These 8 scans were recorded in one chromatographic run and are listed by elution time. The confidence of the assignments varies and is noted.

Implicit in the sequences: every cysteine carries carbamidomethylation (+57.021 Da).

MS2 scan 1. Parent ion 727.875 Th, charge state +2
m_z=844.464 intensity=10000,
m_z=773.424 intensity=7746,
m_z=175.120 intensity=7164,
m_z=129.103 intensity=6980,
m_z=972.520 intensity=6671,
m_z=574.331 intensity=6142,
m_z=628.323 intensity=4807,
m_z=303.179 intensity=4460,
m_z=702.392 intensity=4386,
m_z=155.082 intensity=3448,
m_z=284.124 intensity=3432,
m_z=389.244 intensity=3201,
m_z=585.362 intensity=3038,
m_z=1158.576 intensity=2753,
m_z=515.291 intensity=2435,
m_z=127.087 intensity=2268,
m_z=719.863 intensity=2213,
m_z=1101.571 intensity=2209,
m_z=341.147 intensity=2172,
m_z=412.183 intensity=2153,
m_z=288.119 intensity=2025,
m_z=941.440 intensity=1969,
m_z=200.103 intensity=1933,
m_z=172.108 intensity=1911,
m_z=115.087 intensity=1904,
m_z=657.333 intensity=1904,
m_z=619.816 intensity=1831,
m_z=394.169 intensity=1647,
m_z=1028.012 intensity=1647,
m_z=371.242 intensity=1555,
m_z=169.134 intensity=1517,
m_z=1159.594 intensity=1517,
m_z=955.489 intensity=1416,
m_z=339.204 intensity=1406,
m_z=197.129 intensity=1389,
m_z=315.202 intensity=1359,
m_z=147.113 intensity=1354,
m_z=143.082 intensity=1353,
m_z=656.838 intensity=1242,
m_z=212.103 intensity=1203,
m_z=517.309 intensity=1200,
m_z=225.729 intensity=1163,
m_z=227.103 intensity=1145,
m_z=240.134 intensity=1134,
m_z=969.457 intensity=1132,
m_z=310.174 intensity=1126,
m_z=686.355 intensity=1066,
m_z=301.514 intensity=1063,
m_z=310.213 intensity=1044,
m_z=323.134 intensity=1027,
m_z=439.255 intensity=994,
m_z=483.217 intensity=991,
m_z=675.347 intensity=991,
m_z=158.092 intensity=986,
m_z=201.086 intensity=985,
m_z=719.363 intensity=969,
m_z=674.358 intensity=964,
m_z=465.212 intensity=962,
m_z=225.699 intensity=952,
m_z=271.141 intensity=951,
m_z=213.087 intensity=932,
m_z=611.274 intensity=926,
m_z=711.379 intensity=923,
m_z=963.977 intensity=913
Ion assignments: 127.087 a2, 155.082 b2, 158.092 y1-NH3, 175.120 y1, 200.103 internal AAG, 271.141 internal QAA, 465.212 b6-NH3, 611.274 b7, 719.363 precursor-NH3++, 773.424 y6, 844.464 y7, 955.489 y8-H2O, 1101.571 y10
Putative IDs:
* GPQAAGEAEEIARR, probability 45%

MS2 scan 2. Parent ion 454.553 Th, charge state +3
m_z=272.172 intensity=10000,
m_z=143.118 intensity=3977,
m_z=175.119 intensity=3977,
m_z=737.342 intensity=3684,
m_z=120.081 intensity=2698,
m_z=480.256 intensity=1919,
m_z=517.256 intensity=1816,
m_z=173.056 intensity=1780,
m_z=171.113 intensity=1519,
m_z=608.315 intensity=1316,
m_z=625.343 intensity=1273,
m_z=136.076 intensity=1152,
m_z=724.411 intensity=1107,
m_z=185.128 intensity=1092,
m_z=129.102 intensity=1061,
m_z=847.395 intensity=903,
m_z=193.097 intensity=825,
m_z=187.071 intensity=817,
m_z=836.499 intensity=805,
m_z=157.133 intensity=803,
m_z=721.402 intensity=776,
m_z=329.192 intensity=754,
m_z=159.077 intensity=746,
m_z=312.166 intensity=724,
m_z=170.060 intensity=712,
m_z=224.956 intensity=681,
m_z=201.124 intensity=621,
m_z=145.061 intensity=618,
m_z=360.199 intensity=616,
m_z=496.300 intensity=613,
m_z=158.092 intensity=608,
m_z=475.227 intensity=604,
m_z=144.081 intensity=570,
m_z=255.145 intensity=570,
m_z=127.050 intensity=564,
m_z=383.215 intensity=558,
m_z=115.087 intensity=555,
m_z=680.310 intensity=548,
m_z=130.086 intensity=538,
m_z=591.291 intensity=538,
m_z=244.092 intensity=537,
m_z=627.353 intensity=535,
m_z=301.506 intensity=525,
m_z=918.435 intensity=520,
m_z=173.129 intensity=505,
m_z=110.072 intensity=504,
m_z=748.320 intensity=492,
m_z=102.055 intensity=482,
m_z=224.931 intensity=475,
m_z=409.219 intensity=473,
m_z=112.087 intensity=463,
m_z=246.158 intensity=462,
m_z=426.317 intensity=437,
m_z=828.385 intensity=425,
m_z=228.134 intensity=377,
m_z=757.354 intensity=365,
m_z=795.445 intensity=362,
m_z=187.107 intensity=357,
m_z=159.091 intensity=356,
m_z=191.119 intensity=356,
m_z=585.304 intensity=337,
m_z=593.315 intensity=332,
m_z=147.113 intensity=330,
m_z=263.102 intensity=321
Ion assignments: 102.055 imm. E, 112.087 imm. R-NH3, 120.081 imm. F, 145.061 a2, 158.092 y1-NH3, 173.056 b2, 175.119 y1, 244.092 b3, 255.145 y2-NH3, 272.172 y2, 757.354 b7, 828.385 b8
Putative IDs:
* DGAVREEAFDPR, probability 65%
Further peaks fit a co-eluting peptide: AVGYGMPGR/2 at m/z 454.23, with 171.113 b2, 228.134 b3, 329.192 y3, 517.256 y5, 737.342 y7

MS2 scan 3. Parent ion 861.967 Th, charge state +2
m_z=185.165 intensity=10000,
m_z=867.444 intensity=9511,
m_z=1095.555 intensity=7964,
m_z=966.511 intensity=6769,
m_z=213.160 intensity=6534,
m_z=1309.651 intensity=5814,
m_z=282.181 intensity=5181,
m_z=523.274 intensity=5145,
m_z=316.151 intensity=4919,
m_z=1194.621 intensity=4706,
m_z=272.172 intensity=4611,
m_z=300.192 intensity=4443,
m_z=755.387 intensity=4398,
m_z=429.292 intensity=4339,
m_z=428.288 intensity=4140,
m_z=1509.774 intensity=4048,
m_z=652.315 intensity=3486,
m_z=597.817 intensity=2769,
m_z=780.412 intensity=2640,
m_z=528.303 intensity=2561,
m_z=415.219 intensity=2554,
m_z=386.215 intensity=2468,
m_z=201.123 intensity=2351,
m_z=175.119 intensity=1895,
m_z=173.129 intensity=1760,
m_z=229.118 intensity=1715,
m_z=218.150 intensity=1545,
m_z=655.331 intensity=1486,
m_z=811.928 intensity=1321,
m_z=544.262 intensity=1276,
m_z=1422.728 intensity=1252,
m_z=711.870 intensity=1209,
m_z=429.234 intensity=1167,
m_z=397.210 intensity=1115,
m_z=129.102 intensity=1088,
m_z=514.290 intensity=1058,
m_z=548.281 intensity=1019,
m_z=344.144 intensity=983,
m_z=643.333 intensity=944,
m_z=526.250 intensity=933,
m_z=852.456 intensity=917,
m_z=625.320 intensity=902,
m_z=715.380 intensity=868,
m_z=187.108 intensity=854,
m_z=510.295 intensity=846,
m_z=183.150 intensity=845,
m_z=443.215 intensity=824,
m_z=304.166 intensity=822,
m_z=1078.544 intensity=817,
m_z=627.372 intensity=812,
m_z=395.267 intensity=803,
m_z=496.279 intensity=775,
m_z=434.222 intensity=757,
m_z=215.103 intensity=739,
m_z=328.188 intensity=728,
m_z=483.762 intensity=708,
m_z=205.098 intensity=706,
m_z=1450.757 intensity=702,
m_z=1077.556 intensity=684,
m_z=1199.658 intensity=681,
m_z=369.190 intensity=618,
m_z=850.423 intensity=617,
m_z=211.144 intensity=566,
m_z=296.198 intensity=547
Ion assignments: none made
Putative IDs: unidentified

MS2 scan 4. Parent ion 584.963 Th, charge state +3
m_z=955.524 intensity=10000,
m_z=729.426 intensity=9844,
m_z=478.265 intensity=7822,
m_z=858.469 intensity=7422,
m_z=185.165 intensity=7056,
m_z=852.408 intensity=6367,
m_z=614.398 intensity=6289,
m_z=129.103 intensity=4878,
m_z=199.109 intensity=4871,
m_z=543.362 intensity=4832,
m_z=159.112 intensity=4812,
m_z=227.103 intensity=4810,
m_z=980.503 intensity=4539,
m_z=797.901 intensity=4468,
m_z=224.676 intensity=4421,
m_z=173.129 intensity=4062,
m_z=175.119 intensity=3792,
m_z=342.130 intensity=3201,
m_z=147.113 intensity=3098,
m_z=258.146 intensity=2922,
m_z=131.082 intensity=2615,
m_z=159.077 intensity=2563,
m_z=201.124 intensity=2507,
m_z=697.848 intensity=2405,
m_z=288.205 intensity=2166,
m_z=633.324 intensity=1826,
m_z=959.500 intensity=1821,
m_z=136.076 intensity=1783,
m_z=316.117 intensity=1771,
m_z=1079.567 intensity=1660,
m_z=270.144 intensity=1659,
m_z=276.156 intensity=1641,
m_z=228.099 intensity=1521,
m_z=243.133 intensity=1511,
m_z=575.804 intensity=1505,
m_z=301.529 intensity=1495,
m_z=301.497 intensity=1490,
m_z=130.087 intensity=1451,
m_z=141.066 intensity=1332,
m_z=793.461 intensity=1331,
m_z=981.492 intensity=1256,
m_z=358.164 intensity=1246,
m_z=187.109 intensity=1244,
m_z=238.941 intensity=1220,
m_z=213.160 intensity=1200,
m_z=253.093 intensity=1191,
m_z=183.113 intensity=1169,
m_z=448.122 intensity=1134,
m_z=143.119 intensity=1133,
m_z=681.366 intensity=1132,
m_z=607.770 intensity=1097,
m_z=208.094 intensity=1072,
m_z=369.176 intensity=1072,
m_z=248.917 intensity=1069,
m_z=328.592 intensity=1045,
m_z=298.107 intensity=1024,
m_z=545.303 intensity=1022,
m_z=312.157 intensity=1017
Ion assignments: none made
Putative IDs: no reliable match
Part of the spectrum fits: IVPEDAGVIVR/2 at m/z 584.34, with 175.119 y1, 213.160 b2, 543.362 y5, 614.398 y6, 729.426 y7, 858.469 y8, 955.524 y9

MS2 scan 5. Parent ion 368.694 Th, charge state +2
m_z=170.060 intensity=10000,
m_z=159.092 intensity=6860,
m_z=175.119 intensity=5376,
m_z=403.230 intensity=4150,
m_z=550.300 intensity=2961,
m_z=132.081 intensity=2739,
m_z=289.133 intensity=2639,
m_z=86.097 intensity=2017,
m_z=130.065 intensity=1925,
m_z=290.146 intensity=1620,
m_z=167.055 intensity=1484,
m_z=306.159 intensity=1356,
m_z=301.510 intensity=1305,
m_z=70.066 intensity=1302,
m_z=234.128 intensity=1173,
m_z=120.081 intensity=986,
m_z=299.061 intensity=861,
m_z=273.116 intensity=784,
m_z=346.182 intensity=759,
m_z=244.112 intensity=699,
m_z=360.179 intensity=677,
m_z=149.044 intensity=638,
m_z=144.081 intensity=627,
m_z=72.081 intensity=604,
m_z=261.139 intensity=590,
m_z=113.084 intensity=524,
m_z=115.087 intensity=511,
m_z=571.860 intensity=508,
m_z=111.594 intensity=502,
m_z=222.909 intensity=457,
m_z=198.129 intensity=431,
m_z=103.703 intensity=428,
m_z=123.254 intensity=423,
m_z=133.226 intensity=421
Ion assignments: none made
Putative IDs: no reliable match

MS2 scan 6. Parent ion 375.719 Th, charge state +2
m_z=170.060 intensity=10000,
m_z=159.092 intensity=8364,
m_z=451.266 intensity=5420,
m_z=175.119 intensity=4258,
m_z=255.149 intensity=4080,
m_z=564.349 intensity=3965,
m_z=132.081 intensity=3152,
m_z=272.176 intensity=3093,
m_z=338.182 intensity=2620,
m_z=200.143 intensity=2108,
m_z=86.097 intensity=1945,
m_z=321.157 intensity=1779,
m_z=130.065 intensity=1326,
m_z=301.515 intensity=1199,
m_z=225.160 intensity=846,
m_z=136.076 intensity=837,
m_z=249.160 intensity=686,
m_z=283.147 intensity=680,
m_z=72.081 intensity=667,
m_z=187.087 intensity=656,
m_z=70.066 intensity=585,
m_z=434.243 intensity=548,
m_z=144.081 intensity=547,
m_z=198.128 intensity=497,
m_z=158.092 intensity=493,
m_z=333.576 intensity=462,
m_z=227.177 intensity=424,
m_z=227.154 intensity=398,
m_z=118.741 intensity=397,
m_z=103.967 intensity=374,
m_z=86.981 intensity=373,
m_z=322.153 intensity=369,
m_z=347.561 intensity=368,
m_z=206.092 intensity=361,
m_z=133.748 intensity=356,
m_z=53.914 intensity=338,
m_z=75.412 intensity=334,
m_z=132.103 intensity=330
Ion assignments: none made
Putative IDs: no reliable match

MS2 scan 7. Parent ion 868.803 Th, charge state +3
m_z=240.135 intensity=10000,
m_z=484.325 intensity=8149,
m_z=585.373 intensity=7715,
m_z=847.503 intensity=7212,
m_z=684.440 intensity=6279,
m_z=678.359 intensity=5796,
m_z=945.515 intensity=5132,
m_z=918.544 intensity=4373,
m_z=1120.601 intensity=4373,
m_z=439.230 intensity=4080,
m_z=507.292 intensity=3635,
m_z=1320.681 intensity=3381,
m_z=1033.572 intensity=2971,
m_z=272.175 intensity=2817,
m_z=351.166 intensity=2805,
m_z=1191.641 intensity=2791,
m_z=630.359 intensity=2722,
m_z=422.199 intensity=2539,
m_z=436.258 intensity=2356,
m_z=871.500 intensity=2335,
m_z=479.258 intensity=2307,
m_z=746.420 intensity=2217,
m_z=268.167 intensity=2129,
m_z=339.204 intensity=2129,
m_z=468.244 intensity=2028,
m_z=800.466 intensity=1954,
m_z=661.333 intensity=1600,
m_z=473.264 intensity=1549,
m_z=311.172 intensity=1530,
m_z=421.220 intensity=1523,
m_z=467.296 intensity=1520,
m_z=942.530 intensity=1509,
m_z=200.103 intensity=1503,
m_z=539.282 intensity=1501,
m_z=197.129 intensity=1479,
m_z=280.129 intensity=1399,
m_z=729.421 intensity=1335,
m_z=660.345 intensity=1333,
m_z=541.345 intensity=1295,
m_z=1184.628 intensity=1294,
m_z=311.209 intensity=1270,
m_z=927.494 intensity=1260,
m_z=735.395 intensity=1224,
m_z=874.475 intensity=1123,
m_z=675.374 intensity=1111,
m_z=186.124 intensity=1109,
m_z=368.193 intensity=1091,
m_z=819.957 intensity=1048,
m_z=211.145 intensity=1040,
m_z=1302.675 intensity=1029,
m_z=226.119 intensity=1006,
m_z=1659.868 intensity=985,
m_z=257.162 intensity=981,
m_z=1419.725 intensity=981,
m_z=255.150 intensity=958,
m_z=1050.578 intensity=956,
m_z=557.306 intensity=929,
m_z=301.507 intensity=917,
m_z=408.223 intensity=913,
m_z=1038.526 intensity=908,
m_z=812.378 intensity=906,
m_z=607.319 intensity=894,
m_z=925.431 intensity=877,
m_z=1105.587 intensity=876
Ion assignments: none made
Putative IDs: not identified

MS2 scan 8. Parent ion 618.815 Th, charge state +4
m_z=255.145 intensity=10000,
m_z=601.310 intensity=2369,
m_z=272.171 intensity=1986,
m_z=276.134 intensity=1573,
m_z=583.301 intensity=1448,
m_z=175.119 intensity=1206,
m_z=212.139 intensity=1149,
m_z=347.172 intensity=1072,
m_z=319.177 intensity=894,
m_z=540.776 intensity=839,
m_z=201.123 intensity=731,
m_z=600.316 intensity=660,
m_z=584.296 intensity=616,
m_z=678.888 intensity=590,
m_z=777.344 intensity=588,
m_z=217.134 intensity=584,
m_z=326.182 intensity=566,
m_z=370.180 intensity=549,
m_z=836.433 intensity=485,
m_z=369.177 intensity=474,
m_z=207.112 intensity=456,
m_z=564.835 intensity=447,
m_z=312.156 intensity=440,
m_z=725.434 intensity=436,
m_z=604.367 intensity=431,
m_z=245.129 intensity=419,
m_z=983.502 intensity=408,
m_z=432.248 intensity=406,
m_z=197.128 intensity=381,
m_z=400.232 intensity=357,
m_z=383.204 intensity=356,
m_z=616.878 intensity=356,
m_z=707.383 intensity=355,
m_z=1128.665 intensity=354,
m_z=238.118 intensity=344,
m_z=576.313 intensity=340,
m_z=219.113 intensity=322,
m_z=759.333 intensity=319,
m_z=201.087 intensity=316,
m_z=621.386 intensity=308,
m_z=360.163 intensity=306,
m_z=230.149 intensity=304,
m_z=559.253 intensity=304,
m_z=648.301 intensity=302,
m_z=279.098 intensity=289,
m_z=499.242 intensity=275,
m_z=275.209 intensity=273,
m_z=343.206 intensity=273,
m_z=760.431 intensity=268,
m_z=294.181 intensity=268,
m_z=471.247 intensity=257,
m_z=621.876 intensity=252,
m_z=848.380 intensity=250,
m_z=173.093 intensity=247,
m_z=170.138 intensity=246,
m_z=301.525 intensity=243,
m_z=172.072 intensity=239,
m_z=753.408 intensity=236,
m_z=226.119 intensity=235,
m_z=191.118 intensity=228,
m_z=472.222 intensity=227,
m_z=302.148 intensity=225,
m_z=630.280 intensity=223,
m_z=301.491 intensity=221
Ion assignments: none made
Putative IDs: not identified

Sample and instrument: This sample is of Streptomyces peucetius subsp. caesius origin. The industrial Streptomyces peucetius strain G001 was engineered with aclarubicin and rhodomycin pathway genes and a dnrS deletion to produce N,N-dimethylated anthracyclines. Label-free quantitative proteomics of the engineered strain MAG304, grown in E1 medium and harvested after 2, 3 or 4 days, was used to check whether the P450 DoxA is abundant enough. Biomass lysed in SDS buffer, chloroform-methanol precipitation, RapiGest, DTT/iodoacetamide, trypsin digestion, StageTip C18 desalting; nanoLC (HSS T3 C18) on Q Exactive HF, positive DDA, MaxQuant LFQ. Proteins were cut into peptides with trypsin. Fragment spectra were generated by HCD and measured on Q Exactive HF.